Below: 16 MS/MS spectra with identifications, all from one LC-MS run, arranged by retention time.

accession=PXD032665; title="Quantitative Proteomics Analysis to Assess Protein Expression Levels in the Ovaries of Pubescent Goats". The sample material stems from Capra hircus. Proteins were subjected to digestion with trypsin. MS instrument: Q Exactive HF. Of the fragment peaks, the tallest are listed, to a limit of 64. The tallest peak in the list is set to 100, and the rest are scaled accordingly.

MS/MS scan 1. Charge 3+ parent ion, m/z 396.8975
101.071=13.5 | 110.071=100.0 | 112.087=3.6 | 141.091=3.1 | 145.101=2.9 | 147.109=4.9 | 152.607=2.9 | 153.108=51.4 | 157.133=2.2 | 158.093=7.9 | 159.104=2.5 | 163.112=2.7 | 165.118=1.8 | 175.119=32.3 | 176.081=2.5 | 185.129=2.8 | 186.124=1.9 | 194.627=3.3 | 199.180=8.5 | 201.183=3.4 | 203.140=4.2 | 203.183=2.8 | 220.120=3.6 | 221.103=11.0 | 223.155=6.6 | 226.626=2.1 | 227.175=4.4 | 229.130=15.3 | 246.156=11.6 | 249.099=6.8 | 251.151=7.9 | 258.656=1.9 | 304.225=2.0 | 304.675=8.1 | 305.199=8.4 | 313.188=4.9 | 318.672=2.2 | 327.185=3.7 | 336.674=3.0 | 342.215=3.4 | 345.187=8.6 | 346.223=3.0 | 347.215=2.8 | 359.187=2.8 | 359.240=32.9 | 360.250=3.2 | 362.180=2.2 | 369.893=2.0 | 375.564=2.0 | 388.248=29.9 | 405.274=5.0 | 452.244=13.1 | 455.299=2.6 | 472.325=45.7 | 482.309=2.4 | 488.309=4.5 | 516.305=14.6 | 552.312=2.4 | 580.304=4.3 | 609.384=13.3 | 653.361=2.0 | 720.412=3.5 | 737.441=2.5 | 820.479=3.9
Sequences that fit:
1) (itraq8)-M(ox)QHLIAR (0.99)
Molecular formula: C44[13C]7H89N16[15N]O13S; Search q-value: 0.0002; Protein: Pyruvate kinase (PKM, A0A452ET82); Taxon: Capra hircus
Annotated peaks: 110.071 -> H immonium, 472.325 -> y4, 359.240 -> y3, 175.119 -> y1, 229.130 -> y2-NH3, 516.305 -> b2-CH4SO, 101.071 -> Q immonium, 609.384 -> y5, 452.244 -> b1, 246.156 -> y2, 199.180 -> int LI-CO, 251.151 -> int HL, 158.093 -> y1-NH3, 223.155 -> int HL-CO, 227.175 -> int LI, 580.304 -> b2, 112.087 -> R-NH3 immonium, 720.412 -> y6-NH3, 342.215 -> y3-NH3, 185.129 -> int IA, 359.187 -> b3++, 455.299 -> y4-NH3, 737.441 -> y6, 552.312 -> a2, 157.133 -> int IA-CO, 375.564 -> prec-CH4SO+++

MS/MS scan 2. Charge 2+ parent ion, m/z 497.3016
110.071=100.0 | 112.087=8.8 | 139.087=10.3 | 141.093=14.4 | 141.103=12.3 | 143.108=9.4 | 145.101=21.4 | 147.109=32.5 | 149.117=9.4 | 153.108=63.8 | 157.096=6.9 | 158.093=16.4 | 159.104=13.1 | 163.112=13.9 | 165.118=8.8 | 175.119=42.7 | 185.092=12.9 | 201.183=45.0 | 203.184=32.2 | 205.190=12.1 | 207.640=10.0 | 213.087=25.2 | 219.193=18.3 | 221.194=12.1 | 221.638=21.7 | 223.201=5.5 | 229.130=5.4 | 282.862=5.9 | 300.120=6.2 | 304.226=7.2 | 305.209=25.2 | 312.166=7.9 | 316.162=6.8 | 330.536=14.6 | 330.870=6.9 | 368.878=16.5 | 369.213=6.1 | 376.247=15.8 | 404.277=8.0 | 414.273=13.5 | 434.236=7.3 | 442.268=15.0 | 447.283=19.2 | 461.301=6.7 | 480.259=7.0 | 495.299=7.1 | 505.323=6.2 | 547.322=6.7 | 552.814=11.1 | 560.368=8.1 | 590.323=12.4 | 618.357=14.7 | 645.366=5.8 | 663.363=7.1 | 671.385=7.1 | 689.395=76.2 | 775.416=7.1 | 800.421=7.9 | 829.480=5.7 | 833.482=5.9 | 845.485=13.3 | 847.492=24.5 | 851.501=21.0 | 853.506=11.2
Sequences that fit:
1) (itraq8)-AALTSAR (0.90)
Molecular formula: C35[13C]7H76N13[15N]O13; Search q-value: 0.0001; Protein: 26S proteasome non-ATPase regulatory subunit 11 (PSMD11, A0A452DW82); Taxon: Capra hircus
Annotated peaks: 175.119 -> y1, 447.283 -> b2, 158.093 -> y1-NH3, 376.247 -> b1, 618.357 -> y6, 112.087 -> R-NH3 immonium, 560.368 -> b3, 434.236 -> y4, 316.162 -> y3-NH3, 547.322 -> y5, 229.130 -> y2-NH3

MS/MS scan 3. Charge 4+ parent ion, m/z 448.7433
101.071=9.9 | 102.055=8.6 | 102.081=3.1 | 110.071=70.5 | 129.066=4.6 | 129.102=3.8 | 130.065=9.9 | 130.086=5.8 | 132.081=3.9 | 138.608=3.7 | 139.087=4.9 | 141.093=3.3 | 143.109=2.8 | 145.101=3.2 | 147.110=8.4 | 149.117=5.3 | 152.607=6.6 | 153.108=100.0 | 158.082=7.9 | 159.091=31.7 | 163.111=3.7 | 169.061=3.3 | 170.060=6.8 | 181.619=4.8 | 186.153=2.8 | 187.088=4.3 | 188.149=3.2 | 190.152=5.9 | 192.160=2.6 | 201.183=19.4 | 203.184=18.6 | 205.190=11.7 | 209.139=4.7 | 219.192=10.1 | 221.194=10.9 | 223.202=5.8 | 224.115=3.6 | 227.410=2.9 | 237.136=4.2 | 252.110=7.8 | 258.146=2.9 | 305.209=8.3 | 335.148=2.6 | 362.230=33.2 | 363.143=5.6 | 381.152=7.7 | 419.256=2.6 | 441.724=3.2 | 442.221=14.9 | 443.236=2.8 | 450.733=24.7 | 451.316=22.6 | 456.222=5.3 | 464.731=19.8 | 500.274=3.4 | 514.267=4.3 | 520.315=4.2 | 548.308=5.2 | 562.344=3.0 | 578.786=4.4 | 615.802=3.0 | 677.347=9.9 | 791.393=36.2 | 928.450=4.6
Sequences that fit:
1) (itraq8)-GWENHVEGQK(itraq8) (0.99)
Molecular formula: C65[13C]14H122N22[15N]2O23; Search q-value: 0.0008
Annotated peaks: 110.071 -> H immonium, 791.393 -> b4, 362.230 -> b1, 159.091 -> W immonium, 451.316 -> y1, 464.731 -> b5++, 677.347 -> b3, 101.071 -> Q immonium, 102.055 -> E immonium, 305.209 -> tag ion, 456.222 -> b5-NH3++, 548.308 -> b2, 928.450 -> b5, 578.786 -> b7++, 514.267 -> b6++, 520.315 -> a2, 562.344 -> y2-NH3

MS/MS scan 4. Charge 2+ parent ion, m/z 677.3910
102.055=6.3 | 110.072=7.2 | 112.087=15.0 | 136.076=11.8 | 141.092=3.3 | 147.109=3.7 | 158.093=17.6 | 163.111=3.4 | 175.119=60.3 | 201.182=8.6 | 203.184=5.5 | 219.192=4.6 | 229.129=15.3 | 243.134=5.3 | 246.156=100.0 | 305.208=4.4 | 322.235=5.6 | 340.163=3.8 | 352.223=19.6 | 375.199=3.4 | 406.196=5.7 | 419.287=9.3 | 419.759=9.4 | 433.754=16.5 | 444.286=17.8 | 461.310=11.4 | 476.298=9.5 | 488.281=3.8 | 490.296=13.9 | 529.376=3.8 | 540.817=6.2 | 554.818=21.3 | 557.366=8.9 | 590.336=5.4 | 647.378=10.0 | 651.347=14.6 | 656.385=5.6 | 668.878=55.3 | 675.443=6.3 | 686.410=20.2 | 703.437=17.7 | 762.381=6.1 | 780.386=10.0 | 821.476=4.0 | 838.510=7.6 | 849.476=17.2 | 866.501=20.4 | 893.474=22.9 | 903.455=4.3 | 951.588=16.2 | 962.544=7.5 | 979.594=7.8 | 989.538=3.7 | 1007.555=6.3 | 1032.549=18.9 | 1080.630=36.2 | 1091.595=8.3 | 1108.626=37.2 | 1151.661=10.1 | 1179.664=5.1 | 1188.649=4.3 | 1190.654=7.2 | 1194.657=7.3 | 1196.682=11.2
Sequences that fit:
1) (itraq8)-RIEYIEAR (0.99)
Molecular formula: C53[13C]7H100N17[15N]O17; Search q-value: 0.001
Annotated peaks: 246.156 -> y2, 175.119 -> y1, 668.878 -> prec-NH3++, 1108.626 -> b6, 1080.630 -> a6, 893.474 -> y7, 554.818 -> b6++, 866.501 -> b4, 686.410 -> b3-NH3, 703.437 -> b3, 158.093 -> y1-NH3, 849.476 -> b4-NH3, 433.754 -> b4++, 951.588 -> a5, 229.129 -> y2-NH3, 112.087 -> R-NH3 immonium, 651.347 -> y5, 490.296 -> b5++, 136.076 -> Y immonium, 461.310 -> b1, 780.386 -> y6, 557.366 -> b2-NH3, 1091.595 -> b6-NH3, 979.594 -> b5, 838.510 -> a4, 675.443 -> a3, 102.055 -> E immonium, 762.381 -> y6-H2O, 406.196 -> int IEY, 590.336 -> b7++, 243.134 -> int IE, 1179.664 -> b7, 488.281 -> y4, 375.199 -> y3

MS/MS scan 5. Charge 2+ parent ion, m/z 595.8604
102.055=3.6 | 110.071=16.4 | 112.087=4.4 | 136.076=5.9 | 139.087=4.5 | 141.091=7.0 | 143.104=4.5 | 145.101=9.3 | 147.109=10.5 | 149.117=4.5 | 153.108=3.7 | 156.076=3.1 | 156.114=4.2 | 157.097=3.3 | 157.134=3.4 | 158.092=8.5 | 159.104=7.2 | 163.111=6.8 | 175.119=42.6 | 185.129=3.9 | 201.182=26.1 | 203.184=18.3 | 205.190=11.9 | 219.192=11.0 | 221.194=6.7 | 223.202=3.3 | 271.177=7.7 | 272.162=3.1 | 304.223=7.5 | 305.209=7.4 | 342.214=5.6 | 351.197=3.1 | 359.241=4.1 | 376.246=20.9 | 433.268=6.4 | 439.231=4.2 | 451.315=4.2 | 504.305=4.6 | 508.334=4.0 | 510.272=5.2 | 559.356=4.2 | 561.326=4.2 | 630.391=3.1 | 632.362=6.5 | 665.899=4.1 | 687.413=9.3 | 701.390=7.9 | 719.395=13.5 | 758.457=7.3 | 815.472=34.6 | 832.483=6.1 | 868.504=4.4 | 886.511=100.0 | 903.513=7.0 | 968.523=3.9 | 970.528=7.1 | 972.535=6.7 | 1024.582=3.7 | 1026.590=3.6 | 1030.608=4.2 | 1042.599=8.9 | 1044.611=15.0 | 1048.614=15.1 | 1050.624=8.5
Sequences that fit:
1) (itraq8)-AGAGASLALR (0.99)
Molecular formula: C44[13C]7H91N16[15N]O15; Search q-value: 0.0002
Annotated peaks: 175.119 -> y1, 815.472 -> y9, 376.246 -> b1, 719.395 -> b6, 687.413 -> y7, 158.092 -> y1-NH3, 701.390 -> b6-H2O, 271.177 -> y2-NH3, 305.209 -> tag ion, 758.457 -> y8, 903.513 -> b8, 632.362 -> b5, 433.268 -> b2, 832.483 -> b7, 342.214 -> y3-NH3, 504.305 -> b3, 112.087 -> R-NH3 immonium, 559.356 -> y5, 561.326 -> b4, 359.241 -> y3, 272.162 -> int ASL, 630.391 -> y6

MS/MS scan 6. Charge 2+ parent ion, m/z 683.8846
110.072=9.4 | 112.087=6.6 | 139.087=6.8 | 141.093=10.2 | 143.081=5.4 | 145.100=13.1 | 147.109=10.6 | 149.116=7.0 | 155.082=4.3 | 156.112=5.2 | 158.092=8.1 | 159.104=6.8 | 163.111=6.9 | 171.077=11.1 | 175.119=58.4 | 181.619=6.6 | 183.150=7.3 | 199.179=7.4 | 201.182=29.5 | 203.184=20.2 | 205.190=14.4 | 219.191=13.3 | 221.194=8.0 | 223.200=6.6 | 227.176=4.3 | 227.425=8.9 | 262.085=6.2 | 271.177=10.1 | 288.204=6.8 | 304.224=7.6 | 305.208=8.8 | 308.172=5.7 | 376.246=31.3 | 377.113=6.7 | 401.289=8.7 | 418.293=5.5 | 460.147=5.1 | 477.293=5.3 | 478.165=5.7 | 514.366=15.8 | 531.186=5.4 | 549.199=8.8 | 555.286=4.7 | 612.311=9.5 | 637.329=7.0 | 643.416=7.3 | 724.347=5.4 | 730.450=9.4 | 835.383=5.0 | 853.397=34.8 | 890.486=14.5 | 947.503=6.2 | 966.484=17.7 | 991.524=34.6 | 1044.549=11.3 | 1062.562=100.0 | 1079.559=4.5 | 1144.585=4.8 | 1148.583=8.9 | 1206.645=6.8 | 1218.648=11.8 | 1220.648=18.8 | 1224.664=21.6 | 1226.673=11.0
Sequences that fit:
1) (itraq8)-ATC(cam)SEIILR (0.99)
Molecular formula: C51[13C]7H103N16[15N]O18S; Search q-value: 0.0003
Annotated peaks: 175.119 -> y1, 853.397 -> b5, 991.524 -> y8, 376.246 -> b1, 966.484 -> b6, 514.366 -> y4, 890.486 -> y7, 271.177 -> y2-NH3, 730.450 -> y6, 401.289 -> y3, 158.092 -> y1-NH3, 643.416 -> y5, 637.329 -> b3, 288.204 -> y2, 377.113 -> int C(cam)SE, 112.087 -> R-NH3 immonium, 724.347 -> b4, 477.293 -> b2, 835.383 -> b5-H2O, 1079.559 -> b7

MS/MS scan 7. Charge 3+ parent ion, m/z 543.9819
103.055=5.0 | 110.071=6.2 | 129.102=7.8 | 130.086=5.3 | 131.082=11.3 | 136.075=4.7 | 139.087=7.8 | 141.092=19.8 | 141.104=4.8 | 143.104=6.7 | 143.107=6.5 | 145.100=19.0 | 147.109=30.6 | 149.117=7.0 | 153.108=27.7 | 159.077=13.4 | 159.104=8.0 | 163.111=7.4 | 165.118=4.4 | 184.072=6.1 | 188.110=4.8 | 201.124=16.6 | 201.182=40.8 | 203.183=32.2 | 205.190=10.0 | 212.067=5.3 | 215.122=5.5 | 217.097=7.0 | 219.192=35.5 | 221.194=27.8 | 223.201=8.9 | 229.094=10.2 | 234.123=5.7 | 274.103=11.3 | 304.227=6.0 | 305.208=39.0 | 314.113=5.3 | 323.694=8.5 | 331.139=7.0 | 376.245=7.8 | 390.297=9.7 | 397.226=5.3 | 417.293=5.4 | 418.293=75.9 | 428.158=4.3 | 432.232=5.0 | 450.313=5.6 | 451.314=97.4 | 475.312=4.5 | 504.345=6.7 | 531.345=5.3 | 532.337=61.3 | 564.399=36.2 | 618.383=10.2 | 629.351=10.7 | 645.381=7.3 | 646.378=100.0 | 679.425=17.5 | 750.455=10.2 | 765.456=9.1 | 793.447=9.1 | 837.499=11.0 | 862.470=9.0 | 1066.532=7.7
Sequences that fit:
1) (itraq8)-INNFSADIK(itraq8) (0.99)
Molecular formula: C59[13C]14H120N18[15N]2O21; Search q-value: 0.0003; Protein: Plastin-3 (PLS3, A0A452F6N4); Taxon: Capra hircus
Annotated peaks: 646.378 -> b3, 451.314 -> y1, 418.293 -> b1, 532.337 -> b2, 305.208 -> tag ion, 564.399 -> y2, 679.425 -> y3, 159.077 -> int SA, 274.103 -> int SAD, 131.082 -> int SA-CO, 837.499 -> y5, 629.351 -> b3-NH3, 750.455 -> y4, 618.383 -> a3, 229.094 -> int NN, 390.297 -> a1, 793.447 -> b4, 765.456 -> a4, 862.470 -> b5-H2O, 1066.532 -> b7, 504.345 -> a2

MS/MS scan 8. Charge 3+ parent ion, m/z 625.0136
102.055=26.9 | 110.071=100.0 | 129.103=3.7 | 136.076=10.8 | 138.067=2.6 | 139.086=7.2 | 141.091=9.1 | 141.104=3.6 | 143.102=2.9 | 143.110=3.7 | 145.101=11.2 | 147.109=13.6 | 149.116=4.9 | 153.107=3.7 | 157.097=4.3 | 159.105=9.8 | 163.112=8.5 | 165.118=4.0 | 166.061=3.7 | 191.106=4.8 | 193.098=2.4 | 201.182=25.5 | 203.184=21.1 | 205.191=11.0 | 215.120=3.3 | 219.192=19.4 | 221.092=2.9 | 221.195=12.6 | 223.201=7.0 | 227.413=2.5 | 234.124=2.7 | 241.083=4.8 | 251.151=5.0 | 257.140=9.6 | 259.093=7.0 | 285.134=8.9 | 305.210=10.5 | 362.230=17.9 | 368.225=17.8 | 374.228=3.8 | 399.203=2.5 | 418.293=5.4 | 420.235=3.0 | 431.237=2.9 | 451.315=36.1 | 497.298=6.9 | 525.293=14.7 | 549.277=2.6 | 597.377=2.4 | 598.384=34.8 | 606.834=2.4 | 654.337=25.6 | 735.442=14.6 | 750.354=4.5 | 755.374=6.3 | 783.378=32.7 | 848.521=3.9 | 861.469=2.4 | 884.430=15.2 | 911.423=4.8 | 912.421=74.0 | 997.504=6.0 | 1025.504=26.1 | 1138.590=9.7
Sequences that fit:
1) (itraq8)-GYEEEIIHFK(itraq8) (0.99)
Molecular formula: C73[13C]14H133N19[15N]2O24; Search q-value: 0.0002
Annotated peaks: 110.071 -> H immonium, 912.421 -> b5, 451.315 -> y1, 598.384 -> y2, 783.378 -> b4, 102.055 -> E immonium, 1025.504 -> b6, 654.337 -> b3, 362.230 -> b1, 368.225 -> y3++, 884.430 -> a5, 525.293 -> b2, 735.442 -> y3, 136.076 -> Y immonium, 305.210 -> tag ion, 1138.590 -> b7, 257.140 -> int HF-CO, 285.134 -> int HF, 259.093 -> int EE, 497.298 -> a2, 997.504 -> a6, 251.151 -> int IH, 241.083 -> int EE-H2O, 848.521 -> y4

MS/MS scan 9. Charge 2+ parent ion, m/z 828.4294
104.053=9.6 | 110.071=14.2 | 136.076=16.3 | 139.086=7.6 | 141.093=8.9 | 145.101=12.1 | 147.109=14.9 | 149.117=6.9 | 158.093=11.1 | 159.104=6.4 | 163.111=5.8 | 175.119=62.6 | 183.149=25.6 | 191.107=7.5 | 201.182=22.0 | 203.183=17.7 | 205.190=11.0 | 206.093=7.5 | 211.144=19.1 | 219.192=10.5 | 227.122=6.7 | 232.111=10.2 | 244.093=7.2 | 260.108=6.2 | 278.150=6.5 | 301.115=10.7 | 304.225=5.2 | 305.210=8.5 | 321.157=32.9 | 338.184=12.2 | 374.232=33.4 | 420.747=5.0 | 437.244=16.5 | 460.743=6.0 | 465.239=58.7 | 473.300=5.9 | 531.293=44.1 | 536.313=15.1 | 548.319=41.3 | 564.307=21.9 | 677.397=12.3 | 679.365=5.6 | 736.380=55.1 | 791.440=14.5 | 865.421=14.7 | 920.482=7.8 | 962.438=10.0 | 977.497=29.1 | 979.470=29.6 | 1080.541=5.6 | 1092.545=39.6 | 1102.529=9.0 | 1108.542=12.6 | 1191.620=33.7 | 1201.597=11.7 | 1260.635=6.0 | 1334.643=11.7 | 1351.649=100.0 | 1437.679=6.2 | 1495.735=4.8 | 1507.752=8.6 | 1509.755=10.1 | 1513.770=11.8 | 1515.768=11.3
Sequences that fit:
1) (itraq8)-C(cam)VLNEGMPIYR (0.99)
Molecular formula: C65[13C]7H118N19[15N]O20S2; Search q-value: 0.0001
Annotated peaks: 175.119 -> y1, 465.239 -> b1, 736.380 -> y6, 531.293 -> y4-NH3, 548.319 -> y4, 1092.545 -> y9, 1191.620 -> y10, 321.157 -> y2-NH3, 979.470 -> y8, 977.497 -> b6, 183.149 -> int PI-CO, 564.307 -> b2, 211.144 -> int PI, 437.244 -> a1, 136.076 -> Y immonium, 536.313 -> a2, 865.421 -> y7, 791.440 -> b4, 1108.542 -> b7, 677.397 -> b3, 338.184 -> y2, 158.093 -> y1-NH3, 301.115 -> int NEG, 962.438 -> y8-NH3, 104.053 -> M immonium, 305.210 -> tag ion, 920.482 -> b5, 244.093 -> int NE, 679.365 -> y5, 1080.541 -> a7

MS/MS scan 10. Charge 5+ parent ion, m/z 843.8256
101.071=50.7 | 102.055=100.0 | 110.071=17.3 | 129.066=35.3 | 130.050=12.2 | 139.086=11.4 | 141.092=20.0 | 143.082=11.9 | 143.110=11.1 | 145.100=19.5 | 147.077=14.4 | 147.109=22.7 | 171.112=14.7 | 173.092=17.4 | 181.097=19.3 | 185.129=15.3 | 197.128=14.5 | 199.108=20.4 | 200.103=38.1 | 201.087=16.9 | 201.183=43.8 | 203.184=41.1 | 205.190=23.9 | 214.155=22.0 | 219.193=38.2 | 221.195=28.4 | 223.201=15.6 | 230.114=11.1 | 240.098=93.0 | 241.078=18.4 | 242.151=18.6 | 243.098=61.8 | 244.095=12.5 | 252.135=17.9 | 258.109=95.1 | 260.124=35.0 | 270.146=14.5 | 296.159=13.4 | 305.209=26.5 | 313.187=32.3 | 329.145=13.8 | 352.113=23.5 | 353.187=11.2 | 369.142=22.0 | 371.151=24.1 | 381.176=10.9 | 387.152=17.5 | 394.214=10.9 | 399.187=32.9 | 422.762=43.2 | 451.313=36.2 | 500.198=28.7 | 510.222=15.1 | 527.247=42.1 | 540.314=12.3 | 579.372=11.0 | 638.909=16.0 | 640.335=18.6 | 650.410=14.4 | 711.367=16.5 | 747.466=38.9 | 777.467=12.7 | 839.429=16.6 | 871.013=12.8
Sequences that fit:
1) (ac)-AEQEPTAEQLAQIAAENEEDEHSVNYK(itraq8)PPAQK(itraq8) (0.90)
Molecular formula: C167[13C]14H284N48[15N]2O65; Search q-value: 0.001
Annotated peaks: 102.055 -> E immonium, 243.098 -> b2, 101.071 -> Q immonium, 422.762 -> y5++, 747.466 -> y4, 451.313 -> y1, 500.198 -> b4, 305.209 -> tag ion, 371.151 -> b3, 110.071 -> H immonium, 638.909 -> y6++, 650.410 -> y3, 777.467 -> y8++, 579.372 -> y2

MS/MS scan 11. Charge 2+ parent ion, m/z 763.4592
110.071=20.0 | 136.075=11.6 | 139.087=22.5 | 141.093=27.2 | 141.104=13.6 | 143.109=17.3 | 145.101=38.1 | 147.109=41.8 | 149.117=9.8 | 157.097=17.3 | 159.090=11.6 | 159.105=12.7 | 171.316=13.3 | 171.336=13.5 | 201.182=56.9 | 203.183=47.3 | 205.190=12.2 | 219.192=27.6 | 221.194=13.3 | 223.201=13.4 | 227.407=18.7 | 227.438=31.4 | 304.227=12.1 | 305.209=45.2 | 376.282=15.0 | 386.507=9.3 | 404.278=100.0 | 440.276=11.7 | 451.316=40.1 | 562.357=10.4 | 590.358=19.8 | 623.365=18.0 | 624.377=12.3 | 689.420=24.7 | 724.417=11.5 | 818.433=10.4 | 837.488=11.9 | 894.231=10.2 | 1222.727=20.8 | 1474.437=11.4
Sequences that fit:
1) (itraq8)-VWVLTGDK(itraq8) (0.99)
Molecular formula: C57[13C]14H116N16[15N]2O18; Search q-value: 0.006
Annotated peaks: 404.278 -> b1, 305.209 -> tag ion, 451.316 -> y1, 689.420 -> b3, 590.358 -> b2, 623.365 -> y3, 376.282 -> a1, 837.488 -> y5, 159.090 -> W immonium, 724.417 -> y4, 562.357 -> a2

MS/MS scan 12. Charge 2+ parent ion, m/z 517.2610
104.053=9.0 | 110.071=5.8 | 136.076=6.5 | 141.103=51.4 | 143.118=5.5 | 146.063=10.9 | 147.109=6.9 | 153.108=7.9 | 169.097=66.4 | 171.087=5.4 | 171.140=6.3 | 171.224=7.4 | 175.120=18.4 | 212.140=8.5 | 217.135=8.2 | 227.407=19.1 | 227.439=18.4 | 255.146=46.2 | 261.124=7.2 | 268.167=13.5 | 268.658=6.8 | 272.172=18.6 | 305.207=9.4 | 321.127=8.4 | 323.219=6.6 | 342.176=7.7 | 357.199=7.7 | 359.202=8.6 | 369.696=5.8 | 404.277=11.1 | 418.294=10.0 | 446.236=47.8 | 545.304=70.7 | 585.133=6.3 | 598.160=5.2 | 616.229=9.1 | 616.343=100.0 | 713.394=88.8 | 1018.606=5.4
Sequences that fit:
1) (ac)-MFPAVSSPR (0.99)
Molecular formula: C46H72N12O13S; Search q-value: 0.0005
Annotated peaks: 616.343 -> y6, 713.394 -> y7, 545.304 -> y5, 169.097 -> int PA, 141.103 -> int PA-CO, 446.236 -> y4, 255.146 -> y2-NH3, 272.172 -> y2, 175.120 -> y1, 268.167 -> int PAV, 146.063 -> a1, 104.053 -> M immonium, 359.202 -> y3, 321.127 -> b2, 342.176 -> y3-NH3, 357.199 -> y7++

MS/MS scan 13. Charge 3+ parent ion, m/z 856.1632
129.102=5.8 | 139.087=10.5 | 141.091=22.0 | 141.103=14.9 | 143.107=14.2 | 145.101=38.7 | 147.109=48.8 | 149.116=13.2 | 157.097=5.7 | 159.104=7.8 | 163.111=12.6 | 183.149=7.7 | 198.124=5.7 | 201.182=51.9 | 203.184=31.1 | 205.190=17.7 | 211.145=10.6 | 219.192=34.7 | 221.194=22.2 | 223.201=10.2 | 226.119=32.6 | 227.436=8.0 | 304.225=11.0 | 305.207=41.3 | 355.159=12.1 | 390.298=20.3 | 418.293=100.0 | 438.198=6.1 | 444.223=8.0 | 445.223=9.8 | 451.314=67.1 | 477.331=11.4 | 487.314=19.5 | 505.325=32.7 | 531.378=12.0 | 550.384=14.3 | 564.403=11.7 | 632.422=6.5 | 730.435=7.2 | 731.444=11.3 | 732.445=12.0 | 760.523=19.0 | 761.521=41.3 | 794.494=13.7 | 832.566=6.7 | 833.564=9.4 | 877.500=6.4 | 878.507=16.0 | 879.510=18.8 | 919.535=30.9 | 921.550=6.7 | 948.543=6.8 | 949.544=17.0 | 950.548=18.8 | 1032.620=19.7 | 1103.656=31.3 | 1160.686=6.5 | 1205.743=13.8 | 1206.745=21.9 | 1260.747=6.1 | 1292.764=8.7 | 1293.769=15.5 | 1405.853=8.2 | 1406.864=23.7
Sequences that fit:
1) (itraq8)-IITTGELAPQETTITEIK(itraq8) (0.99)
Molecular formula: C100[13C]14H196N26[15N]2O37; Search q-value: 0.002; Protein: Adenylate kinase isoenzyme 5 (AK5, A0A8C2NXP4); Taxon: Capra hircus
Annotated peaks: 418.293 -> b1, 451.314 -> y1, 1103.656 -> b8, 919.535 -> b6, 390.298 -> a1, 1032.620 -> b7, 794.494 -> y4, 355.159 -> int PQE, 531.378 -> b2, 564.403 -> y2, 632.422 -> b3

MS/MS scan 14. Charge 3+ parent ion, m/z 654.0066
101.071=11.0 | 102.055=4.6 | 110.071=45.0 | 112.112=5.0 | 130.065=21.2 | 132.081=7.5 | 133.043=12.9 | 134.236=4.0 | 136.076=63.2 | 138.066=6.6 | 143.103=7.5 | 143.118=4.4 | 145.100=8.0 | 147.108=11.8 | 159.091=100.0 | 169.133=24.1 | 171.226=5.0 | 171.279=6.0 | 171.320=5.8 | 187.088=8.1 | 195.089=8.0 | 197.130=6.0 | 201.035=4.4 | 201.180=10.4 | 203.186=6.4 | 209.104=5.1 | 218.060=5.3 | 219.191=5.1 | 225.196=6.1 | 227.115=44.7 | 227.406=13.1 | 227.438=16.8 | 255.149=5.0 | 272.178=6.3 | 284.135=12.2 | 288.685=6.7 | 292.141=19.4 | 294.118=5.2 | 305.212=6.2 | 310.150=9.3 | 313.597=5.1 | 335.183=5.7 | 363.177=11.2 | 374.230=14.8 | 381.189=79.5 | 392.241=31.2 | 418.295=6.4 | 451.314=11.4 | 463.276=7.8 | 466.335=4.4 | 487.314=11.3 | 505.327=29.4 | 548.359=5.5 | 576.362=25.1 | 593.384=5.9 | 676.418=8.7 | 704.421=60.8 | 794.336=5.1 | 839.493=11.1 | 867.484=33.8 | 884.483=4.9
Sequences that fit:
1) (itraq8)-SIAQYWLGC(cam)PVPGHA (0.99)
Molecular formula: C83[13C]7H134N23[15N]O23S; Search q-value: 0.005; Protein: Vitronectin (VTN, A0A8C2RZH5); Taxon: Capra hircus
Annotated peaks: 159.091 -> W immonium, 381.189 -> y4, 136.076 -> Y immonium, 704.421 -> b4, 110.071 -> H immonium, 227.115 -> y2, 867.484 -> b5, 392.241 -> b1, 505.327 -> b2, 576.362 -> b3, 292.141 -> int PGH, 133.043 -> C(cam) immonium, 284.135 -> y3, 487.314 -> b2-H2O, 363.177 -> y4-H2O, 839.493 -> a5, 101.071 -> Q immonium, 195.089 -> int GH, 305.212 -> tag ion, 218.060 -> int GC(cam), 209.104 -> y2-H2O

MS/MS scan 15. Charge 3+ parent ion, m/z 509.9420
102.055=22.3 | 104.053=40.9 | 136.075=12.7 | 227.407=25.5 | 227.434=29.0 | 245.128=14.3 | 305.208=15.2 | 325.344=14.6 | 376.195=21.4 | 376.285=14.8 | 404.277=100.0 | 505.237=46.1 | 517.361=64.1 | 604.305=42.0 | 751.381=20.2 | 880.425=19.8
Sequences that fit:
1) (itraq8)-VLMEFVENSR (0.99)
Molecular formula: C60[13C]7H110N17[15N]O20S; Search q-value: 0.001
Annotated peaks: 404.277 -> b1, 517.361 -> b2, 505.237 -> y4, 604.305 -> y5, 104.053 -> M immonium, 102.055 -> E immonium, 376.195 -> y3, 751.381 -> y6, 880.425 -> y7, 376.285 -> a1, 245.128 -> y2-NH3

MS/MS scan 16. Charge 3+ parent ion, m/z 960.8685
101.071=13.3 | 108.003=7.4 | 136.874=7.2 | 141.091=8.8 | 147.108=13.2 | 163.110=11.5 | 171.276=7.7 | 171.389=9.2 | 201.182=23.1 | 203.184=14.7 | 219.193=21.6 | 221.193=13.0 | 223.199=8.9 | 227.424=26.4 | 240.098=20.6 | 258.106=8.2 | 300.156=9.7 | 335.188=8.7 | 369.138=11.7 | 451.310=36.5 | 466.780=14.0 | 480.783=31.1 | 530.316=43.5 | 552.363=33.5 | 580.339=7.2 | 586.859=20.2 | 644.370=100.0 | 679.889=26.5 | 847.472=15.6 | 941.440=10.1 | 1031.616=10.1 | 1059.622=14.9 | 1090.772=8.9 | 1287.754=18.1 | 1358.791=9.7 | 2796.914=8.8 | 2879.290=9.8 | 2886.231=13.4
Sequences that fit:
1) (itraq8)-RTPMGIVLDALEQQEETITK(itraq8) (0.90)
Molecular formula: C111[13C]14H214N32[15N]2O40S; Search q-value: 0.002
Annotated peaks: 644.370 -> b9++, 530.316 -> b7++, 451.310 -> y1, 552.363 -> y2, 480.783 -> b6++, 679.889 -> b10++, 240.098 -> int EQ-H2O, 586.859 -> b8++, 847.472 -> b5, 1059.622 -> b7, 101.071 -> Q immonium, 300.156 -> int LDA, 258.106 -> int EQ